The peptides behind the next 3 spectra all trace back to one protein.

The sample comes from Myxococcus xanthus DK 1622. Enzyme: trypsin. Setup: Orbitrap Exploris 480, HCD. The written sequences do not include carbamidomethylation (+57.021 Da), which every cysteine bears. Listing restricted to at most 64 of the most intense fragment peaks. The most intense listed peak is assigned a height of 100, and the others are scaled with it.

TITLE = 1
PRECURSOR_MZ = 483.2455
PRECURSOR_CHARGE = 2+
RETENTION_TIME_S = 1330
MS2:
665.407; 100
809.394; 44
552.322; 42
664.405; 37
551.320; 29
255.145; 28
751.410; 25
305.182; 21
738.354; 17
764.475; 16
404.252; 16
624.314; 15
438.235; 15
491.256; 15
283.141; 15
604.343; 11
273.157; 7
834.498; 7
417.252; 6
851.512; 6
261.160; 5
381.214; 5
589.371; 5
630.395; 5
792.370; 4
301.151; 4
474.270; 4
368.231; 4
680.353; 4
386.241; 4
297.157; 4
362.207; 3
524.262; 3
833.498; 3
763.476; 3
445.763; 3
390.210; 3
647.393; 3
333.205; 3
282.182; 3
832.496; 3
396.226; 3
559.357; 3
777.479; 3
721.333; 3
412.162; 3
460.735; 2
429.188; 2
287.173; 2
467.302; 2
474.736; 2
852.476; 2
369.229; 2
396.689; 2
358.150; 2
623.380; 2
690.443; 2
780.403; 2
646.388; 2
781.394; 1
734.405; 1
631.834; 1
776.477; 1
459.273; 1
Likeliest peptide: GVANWGFSK
Posterior probability: 0.99
Runners-up: none
Fragment annotation: 809.394 is y7, 738.354 is y6, 624.314 is y5, 438.235 is y4, 381.214 is y3, 792.370 is y7-NH3, 721.333 is y6-NH3, 474.736 is precursor-NH3 2+, 396.689 is y7-NH3 2+
Further peaks fit a co-eluting peptide: GGSVLFVGTK/2 at m/z 482.78, with 301.151 is b4, 305.182 is y3, 404.252 is y4, 551.320 is y5, 664.405 is y6, 763.476 is y7

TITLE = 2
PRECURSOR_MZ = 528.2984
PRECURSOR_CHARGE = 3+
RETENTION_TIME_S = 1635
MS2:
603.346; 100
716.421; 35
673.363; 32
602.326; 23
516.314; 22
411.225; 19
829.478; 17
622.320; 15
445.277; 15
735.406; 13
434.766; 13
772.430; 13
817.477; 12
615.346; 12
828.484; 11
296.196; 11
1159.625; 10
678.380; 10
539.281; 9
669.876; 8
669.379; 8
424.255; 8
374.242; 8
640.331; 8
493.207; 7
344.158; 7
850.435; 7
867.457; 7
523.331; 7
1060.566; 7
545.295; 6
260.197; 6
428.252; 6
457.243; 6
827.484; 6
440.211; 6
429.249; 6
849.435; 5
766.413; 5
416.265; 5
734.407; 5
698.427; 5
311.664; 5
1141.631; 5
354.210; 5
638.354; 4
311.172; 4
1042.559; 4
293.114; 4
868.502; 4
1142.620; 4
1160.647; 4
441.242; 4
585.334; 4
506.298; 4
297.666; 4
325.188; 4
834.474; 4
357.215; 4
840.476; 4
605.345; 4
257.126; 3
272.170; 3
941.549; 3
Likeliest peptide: LNPVVDQTLSAANLK
Posterior probability: 0.99
Runners-up: none
Fragment annotation: 603.346 is y6, 516.314 is y5, 411.225 is int. PVVD, 445.277 is y4, 735.406 is y14 2+, 817.477 is y8, 296.196 is int. PVV, 1159.625 is y11, 678.380 is y13 2+, 539.281 is int. PVVDQ, 669.876 is y13-H2O 2+ isotope, 669.379 is y13-H2O 2+, 424.255 is b4, 374.242 is y3, 640.331 is int. PVVDQT, 344.158 is int. SAAN, 850.435 is b8-NH3, 867.457 is b8, 523.331 is b5, 1060.566 is y10, 260.197 is y2, 428.252 is y4-NH3, 766.413 is b7, 698.427 is y7-H2O, 1141.631 is y11-H2O, 638.354 is b6, 311.172 is int. NPV, 1042.559 is y10-H2O, 585.334 is y6-H2O, 506.298 is b5-NH3, 325.188 is b3, 357.215 is y3-NH3, 257.126 is int. AAN

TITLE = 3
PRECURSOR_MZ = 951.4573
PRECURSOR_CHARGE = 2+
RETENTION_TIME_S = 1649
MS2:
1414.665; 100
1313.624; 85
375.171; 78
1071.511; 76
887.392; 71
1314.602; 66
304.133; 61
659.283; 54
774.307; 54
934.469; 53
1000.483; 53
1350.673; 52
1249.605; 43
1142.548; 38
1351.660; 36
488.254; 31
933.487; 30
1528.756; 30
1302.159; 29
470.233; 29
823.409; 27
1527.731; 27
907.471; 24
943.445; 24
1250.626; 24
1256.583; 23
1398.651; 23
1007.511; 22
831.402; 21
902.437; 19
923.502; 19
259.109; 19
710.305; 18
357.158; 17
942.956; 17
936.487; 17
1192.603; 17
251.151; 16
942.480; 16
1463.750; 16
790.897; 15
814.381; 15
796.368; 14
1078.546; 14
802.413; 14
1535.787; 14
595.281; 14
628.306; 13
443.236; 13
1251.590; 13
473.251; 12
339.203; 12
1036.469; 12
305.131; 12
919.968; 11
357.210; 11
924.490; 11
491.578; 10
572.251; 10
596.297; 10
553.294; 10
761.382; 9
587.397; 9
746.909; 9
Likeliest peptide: TAMALTGNAALLDSSYM(+15.99)R
Posterior probability: 0.99
Runners-up: none
Fragment annotation: 1414.665 is y13, 1313.624 is y12, 375.171 is b4, 1071.511 is y9, 887.392 is y7, 304.133 is b3, 659.283 is y5, 774.307 is y6, 1000.483 is y8, 1350.673 is y13-CH4SO, 1142.548 is y10, 488.254 is b5, 1527.731 is y14, 1256.583 is y11, 1007.511 is y9-CH4SO, 831.402 is b9, 902.437 is b10, 357.158 is b4-H2O, 942.956 is precursor-NH3 2+, 1192.603 is y11-CH4SO, 1463.750 is y14-CH4SO, 790.897 is y15-H2O 2+, 814.381 is b9-NH3, 1078.546 is y10-CH4SO, 595.281 is y5-CH4SO, 628.306 is b7-H2O, 305.131 is y2-NH3, 572.251 is y4

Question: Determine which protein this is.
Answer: Patatin-like phospholipase family protein (MXAN_4295, Q1D4F3).

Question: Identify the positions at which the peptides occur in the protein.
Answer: TAMALTGNAALLDSSYMR (94-111), GVANWGFSK (260-268), LNPVVDQTLSAANLK (306-320).

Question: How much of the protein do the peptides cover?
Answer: Sequence coverage is 12% (42 of 359 residues).